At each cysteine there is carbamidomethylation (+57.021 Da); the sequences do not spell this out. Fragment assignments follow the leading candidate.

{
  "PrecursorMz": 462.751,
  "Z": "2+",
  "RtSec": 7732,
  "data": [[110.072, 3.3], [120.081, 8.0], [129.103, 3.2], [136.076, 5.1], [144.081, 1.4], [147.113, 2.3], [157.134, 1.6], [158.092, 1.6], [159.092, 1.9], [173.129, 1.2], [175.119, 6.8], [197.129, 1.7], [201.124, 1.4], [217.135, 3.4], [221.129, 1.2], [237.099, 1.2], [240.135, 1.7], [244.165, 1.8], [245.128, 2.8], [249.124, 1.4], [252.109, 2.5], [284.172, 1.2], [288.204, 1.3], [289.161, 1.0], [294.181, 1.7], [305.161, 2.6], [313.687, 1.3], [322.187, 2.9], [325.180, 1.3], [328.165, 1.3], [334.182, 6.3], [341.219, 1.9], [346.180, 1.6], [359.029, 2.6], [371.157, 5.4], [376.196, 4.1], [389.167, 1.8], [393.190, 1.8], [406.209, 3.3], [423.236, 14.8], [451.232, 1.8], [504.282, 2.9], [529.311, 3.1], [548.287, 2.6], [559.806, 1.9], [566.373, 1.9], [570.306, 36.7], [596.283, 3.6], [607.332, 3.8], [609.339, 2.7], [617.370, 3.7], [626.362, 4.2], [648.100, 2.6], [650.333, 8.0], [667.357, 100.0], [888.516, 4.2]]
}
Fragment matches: 175.119 (y1 +R); 322.187 (y2 +F); 423.236 (y3 +T); 570.306 (y4 +F); 667.357 (y5 +P); 334.182 (y5(2+)); 158.092 (y1-17); 305.161 (y2-17); 406.209 (y3-17); 650.333 (y5-17); 325.180 (y5-18(2+)); 240.135 (b3-18); 173.129 (internal SL-28); 201.124 (internal SL); 217.135 (internal PF-28); 221.129 (internal FT-28); 245.128 (internal PF); 249.124 (internal FT); 328.165 (internal PFT-18); 346.180 (internal PFT); 120.081 (immonium F)
Ranking:
1. GSLPFTFR: 0.99
Chemical formula: C44H65N11O11; Intensity explained: 70%; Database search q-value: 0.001; From protein: carbonic anhydrase (BN1205_074410, B9QB84); Residues: 455-462; Organism: Toxoplasma gondii; Precursor neutral mass: 923.487 Da; Stretches of unproven order: G1-L3

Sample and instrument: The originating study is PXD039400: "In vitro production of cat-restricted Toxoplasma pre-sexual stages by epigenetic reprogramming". Species listed for the study: Homo sapiens and Toxoplasma gondii RH. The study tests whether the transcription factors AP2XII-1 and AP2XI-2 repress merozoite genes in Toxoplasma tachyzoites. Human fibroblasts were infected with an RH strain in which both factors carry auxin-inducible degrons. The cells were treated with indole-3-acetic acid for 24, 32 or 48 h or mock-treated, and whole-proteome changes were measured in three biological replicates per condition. Protein cleavage by trypsin. Note that the instrument was Q Exactive HF.